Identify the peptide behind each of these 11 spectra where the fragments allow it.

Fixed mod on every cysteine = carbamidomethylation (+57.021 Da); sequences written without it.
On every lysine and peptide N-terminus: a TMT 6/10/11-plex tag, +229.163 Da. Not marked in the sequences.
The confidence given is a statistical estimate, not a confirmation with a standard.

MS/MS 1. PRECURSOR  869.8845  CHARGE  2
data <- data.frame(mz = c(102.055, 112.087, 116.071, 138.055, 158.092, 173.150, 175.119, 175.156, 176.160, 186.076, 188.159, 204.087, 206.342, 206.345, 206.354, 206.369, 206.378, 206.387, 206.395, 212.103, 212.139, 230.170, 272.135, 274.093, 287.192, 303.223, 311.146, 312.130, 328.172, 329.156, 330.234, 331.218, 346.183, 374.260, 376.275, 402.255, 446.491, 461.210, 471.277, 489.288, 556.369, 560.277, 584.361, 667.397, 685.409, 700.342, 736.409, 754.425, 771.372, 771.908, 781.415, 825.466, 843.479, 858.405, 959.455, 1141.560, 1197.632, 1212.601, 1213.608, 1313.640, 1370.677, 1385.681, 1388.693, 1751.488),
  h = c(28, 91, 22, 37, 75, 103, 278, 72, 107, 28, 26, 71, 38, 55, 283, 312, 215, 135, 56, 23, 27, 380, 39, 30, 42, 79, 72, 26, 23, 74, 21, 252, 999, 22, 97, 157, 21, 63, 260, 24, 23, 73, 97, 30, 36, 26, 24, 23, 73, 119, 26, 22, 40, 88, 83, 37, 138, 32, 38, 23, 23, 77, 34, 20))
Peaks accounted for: 112.087 -> imm R-NH3; 158.092 -> y1-NH3; 175.119 -> y1; 230.170 -> intact tag; 272.135 -> y2-NH3; 303.223 -> a1; 328.172 -> y3-H2O; 329.156 -> y3-NH3; 331.218 -> b1; 346.183 -> y3; 374.260 -> a2; 402.255 -> b2; 461.210 -> y4; 471.277 -> b3-H3PO4; 560.277 -> y5; 584.361 -> b4-H3PO4; 685.409 -> b5-H3PO4; 700.342 -> y7-H3PO4; 771.372 -> y8-H3PO4; 843.479 -> b7-H3PO4; 858.405 -> y9-H3PO4; 959.455 -> y10-H3PO4
Best hit: TAS[Phospho]LTSAAS[Phospho]VDGNR (fairly confident)
Calculated mass: 1737.7539 Da
Precursor mass error: +0.3 ppm
Precursor neutral mass: 1737.754 Da

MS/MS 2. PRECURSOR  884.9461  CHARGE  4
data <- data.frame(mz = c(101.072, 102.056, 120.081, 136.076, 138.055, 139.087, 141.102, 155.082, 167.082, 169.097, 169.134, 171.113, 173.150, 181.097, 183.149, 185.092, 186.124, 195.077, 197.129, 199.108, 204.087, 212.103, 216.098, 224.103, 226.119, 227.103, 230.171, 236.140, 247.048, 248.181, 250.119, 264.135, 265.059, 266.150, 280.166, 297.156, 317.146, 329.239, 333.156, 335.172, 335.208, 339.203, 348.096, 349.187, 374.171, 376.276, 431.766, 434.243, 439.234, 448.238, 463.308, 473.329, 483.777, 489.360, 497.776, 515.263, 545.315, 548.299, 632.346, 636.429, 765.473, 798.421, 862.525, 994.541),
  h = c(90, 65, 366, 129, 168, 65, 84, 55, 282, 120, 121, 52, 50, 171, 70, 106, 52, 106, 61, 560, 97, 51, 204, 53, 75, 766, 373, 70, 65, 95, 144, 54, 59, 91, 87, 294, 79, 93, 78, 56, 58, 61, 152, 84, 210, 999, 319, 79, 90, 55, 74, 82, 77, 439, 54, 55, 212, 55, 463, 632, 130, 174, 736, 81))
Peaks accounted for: none made
Best hit: unidentified
Precursor neutral mass: 3535.755 Da

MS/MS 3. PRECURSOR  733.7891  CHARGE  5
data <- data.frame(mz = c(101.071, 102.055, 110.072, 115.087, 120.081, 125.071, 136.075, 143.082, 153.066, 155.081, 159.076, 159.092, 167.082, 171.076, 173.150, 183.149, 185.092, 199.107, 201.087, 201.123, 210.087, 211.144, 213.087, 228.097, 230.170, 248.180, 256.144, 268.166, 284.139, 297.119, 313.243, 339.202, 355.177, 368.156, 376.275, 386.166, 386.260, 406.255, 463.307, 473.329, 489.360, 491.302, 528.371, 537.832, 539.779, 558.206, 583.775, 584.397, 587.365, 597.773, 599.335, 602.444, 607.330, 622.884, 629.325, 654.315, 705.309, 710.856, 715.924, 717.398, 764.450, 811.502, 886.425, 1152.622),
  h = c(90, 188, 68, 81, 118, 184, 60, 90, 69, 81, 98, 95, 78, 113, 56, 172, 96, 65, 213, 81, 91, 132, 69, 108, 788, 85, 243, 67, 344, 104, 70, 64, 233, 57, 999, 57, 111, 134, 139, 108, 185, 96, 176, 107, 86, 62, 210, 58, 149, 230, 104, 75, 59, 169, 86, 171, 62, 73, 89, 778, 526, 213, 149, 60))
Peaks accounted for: none made
Best hit: unknown
Precursor neutral mass: 3663.909 Da

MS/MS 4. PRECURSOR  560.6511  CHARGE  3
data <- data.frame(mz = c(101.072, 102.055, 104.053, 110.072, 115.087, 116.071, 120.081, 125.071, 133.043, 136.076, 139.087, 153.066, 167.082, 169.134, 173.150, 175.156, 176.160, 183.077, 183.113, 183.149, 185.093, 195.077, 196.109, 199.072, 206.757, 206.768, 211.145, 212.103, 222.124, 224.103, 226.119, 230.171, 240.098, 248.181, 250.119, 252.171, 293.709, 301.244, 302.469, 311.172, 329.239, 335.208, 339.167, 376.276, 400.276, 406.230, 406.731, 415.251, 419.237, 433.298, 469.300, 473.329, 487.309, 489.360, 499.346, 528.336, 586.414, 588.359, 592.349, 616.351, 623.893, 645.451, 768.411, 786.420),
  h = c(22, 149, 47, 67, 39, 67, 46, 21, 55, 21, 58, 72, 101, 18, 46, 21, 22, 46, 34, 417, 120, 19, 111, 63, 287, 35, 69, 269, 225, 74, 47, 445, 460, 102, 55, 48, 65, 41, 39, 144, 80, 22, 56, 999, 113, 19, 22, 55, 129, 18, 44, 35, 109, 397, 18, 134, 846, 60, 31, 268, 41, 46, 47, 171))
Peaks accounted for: 102.055 -> imm E; 183.149 -> int PL-CO; 211.145 -> int PL; 230.171 -> intact tag; 293.709 -> y3++; 301.244 -> a1; 329.239 -> b1; 376.276 -> y1; 400.276 -> b2; 469.300 -> b3-H2O; 487.309 -> b3; 489.360 -> y2; 586.414 -> y3; 588.359 -> a4; 616.351 -> b4; 786.420 -> b6-H3PO4
Best hit: VASETS[Phospho]PLPLK (fairly confident); alternatively VASET[Phospho]SPLPLK (doubtful)
The peaks do not settle the modification site.
Calculated mass: 1678.9312 Da
Precursor mass error: +0.1 ppm
Precursor neutral mass: 1678.931 Da

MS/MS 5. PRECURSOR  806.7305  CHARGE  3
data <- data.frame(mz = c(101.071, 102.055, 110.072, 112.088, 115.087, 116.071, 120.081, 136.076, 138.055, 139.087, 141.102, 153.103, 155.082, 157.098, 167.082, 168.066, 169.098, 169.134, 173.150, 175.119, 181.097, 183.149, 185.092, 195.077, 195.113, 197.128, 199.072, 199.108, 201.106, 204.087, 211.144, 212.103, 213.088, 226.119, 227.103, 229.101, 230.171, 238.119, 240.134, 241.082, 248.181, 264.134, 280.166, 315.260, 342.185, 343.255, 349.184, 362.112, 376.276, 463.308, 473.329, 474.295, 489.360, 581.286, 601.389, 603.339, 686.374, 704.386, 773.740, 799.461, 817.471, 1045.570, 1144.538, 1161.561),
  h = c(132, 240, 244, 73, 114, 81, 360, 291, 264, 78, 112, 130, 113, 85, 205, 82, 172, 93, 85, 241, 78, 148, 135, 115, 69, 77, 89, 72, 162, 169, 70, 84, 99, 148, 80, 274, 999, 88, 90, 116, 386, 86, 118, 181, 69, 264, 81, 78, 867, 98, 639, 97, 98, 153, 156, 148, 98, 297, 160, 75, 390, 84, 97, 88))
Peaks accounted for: none made
Best hit: unidentified
Precursor neutral mass: 2417.170 Da

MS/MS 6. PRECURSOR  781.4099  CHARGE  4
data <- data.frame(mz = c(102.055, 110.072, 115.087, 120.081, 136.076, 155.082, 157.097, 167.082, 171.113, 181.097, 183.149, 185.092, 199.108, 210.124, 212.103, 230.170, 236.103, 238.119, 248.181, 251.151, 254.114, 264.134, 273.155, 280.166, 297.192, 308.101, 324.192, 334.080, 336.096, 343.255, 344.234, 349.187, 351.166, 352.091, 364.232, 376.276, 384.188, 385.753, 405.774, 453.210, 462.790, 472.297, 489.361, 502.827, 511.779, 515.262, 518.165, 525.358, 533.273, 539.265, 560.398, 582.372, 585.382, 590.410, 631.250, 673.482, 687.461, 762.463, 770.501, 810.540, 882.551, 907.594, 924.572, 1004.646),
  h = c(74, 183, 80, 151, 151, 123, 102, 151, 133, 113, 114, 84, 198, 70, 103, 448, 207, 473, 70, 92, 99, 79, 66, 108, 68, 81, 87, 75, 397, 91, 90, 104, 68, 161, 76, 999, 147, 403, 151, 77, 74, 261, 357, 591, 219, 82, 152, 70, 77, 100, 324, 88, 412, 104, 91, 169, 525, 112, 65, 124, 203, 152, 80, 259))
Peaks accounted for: none made
Best hit: unidentified
Precursor neutral mass: 3121.610 Da

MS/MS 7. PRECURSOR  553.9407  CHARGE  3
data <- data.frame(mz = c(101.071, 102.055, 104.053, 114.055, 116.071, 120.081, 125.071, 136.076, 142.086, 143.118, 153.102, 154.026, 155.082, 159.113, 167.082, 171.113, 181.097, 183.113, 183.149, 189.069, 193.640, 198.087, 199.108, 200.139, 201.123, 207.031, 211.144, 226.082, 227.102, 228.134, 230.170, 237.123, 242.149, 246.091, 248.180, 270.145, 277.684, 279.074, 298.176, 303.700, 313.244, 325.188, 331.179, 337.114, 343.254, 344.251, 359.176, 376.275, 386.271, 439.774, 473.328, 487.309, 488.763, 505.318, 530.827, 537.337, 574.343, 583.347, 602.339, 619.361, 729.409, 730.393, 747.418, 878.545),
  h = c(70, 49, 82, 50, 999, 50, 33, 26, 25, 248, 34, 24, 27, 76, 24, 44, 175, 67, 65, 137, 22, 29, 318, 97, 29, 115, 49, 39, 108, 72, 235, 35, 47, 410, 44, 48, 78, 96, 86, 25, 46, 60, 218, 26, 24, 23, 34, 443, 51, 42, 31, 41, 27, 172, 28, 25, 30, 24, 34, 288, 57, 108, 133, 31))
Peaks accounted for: none made
Best hit: no reliable match
Precursor neutral mass: 1658.800 Da

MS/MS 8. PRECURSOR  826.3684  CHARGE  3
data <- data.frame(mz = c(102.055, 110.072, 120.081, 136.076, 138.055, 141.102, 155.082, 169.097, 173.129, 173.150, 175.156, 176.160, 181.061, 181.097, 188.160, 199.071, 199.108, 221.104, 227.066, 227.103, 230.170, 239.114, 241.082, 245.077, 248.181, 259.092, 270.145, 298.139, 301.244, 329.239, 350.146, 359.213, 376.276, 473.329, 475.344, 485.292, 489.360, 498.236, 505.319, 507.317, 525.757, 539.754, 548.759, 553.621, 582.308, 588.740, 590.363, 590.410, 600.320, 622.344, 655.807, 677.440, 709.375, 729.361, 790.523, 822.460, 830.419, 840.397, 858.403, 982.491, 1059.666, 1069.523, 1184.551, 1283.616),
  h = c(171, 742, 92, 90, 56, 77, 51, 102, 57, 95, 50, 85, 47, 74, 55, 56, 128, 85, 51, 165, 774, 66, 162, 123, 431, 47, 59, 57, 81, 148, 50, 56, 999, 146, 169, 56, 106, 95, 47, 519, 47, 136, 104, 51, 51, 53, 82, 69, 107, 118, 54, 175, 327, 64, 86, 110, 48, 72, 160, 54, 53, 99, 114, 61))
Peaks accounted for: 102.055 -> imm E; 110.072 -> imm H; 221.104 -> int HT-H2O; 227.066 -> int DE-H2O; 230.170 -> intact tag; 239.114 -> int HT; 241.082 -> int EE-H2O; 245.077 -> int DE; 259.092 -> int EE; 301.244 -> a1; 329.239 -> b1; 376.276 -> y1; 485.292 -> b3-H3PO4; 498.236 -> b7-H3PO4++; 507.317 -> y2; 548.759 -> b8-H3PO4++; 588.740 -> b8-H2O++; 600.320 -> b4-H3PO4; 622.344 -> y3; 655.807 -> b10-H3PO4++; 709.375 -> y4; 729.361 -> b5-H3PO4; 822.460 -> y5; 858.403 -> b6-H3PO4; 982.491 -> y6; 1069.523 -> y7; 1184.551 -> y8; 1283.616 -> y9
Best hit: VSS[Phospho]DEEHTVDSCISDMK (leaning); alternatively VS[Phospho]SDEEHTVDSCISDMK (doubtful)
The peaks do not settle the modification site.
Precursor neutral mass: 2476.083 Da

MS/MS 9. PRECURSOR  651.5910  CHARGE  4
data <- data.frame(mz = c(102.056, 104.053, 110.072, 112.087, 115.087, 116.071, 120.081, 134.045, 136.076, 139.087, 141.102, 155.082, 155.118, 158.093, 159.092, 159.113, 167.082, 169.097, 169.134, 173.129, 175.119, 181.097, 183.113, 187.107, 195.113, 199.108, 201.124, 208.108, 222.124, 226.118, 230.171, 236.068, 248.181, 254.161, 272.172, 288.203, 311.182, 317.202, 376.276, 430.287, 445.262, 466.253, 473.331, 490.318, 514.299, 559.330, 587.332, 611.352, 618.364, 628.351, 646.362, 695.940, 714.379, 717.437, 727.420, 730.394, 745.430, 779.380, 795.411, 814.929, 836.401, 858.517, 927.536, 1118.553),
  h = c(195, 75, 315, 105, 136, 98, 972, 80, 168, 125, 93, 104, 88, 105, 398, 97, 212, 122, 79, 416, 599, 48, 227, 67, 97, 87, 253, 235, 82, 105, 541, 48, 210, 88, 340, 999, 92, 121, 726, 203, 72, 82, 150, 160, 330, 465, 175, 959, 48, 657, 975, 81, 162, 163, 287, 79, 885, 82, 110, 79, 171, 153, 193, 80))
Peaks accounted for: none made
Best hit: unknown
Precursor neutral mass: 2602.335 Da

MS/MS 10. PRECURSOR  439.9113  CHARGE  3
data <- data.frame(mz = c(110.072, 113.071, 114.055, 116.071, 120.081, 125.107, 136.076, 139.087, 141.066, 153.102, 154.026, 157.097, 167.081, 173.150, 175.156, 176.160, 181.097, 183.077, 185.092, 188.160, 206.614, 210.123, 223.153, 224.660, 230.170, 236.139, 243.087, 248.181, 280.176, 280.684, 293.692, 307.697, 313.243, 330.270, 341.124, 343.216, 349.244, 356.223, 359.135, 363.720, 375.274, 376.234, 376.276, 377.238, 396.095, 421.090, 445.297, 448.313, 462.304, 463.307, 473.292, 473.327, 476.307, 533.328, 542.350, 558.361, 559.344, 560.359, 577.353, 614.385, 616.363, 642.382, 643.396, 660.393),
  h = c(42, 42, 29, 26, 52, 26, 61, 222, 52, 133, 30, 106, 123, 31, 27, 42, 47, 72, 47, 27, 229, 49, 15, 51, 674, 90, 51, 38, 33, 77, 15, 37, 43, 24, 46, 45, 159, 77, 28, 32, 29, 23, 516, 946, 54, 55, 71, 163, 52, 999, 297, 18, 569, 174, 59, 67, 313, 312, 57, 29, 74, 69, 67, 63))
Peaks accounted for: 120.081 -> imm F; 157.097 -> int PS-CO; 167.081 -> int PS-H2O; 185.092 -> int PS; 223.153 -> y2-H2O++; 230.170 -> intact tag; 280.684 -> y3++; 349.244 -> a1; 376.276 -> y1; 377.238 -> b1; 445.297 -> y2-H2O; 448.313 -> a2; 463.307 -> y2; 476.307 -> b2; 542.350 -> y3-H2O; 559.344 -> b3-H2O; 560.359 -> y3; 577.353 -> b3; 643.396 -> y4-H3PO4; 660.393 -> b4-H3PO4
Best hit: FVTT[Phospho]PSK (fairly confident)
Calculated mass: 1316.7147 Da
Precursor mass error: -2.0 ppm
Precursor neutral mass: 1316.712 Da

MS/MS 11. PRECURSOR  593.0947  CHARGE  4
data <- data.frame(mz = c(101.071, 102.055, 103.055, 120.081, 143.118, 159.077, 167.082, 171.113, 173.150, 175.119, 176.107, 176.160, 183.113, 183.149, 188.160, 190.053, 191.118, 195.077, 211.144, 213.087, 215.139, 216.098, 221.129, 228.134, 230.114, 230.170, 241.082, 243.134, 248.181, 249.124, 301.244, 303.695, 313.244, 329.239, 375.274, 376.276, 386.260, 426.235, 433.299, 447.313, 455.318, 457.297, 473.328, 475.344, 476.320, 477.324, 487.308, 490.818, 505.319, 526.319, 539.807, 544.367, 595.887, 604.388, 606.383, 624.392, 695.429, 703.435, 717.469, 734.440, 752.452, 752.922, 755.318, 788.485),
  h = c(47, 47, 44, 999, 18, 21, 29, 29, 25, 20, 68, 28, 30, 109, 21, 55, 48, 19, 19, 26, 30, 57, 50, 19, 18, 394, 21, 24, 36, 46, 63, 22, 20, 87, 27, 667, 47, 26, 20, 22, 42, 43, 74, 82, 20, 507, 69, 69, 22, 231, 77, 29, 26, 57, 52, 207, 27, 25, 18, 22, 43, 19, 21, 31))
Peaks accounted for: 101.071 -> imm Q; 120.081 -> imm F; 143.118 -> int GL-CO; 159.077 -> int TG; 171.113 -> int GL; 183.149 -> int PI-CO; 211.144 -> int PI; 215.139 -> int IT; 216.098 -> int TGG; 221.129 -> int FT-CO; 228.134 -> int GGL; 230.170 -> intact tag; 249.124 -> int FT; 301.244 -> a1; 303.695 -> y3-H2O++; 329.239 -> b1; 376.276 -> y1; 426.235 -> int PITGG; 455.318 -> int PK; 457.297 -> b2; 477.324 -> y2; 490.818 -> b5-H3PO4++; 526.319 -> b3-H3PO4; 539.807 -> b5++; 595.887 -> b7-H3PO4++; 606.383 -> y3-H2O; 624.392 -> y3; 695.429 -> y4; 703.435 -> b10-H3PO4++; 734.440 -> y5-H2O; 752.452 -> y5; 788.485 -> b12-H3PO4++
Best hit: VQS[Phospho]PKPITGGLGAFTK selected as M+1 (confident)
Calculated mass: 2367.3536 Da
Precursor neutral mass: 2368.350 Da (M+1 peak)

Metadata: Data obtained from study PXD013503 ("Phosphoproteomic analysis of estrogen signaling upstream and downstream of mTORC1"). The biological source of the sample is Homo sapiens. The study examines how estrogen signaling in breast cancer cells acts upstream and downstream of mTORC1 by comparing phosphoproteomes of cells treated with estrogen alone or with estrogen plus the mTOR inhibitor rapamycin. The samples were TMT-labelled and pooled, and each run holds all conditions mixed. These spectra were measured on Q Exactive.